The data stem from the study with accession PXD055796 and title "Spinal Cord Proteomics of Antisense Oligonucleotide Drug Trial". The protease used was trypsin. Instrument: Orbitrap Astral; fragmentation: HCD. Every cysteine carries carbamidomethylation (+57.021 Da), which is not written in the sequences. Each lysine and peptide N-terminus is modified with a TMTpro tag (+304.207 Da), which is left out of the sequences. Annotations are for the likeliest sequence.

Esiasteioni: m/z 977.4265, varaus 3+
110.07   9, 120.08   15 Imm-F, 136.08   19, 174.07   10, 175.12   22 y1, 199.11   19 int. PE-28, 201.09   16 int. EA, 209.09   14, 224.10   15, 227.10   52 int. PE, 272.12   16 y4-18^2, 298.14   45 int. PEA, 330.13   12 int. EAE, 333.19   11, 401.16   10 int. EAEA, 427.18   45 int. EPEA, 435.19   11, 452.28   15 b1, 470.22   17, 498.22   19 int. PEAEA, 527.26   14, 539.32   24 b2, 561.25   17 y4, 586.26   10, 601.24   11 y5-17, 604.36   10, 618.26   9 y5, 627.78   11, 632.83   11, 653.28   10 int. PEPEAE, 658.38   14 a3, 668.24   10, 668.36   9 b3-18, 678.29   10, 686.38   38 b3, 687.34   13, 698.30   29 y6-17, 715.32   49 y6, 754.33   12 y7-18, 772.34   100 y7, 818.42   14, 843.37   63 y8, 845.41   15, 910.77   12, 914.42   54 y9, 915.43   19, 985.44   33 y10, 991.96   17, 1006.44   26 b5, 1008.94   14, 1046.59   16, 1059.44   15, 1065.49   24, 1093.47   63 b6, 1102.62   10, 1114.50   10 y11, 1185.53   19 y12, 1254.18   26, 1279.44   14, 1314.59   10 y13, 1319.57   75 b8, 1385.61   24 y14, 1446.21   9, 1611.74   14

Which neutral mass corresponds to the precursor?
The calculation (m/z − 1.00728) × 3 returns 2929.258 Da.

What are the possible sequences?
FSFCCSPEPEAEAEAAAGPGPCER (99%)

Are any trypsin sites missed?
The peptide contains none.

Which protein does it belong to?
Sequestosome-1 (SQSTM1, Q13501), residues 23 to 46.

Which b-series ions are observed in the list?
b1, b2, b3, b5, b6 and b8.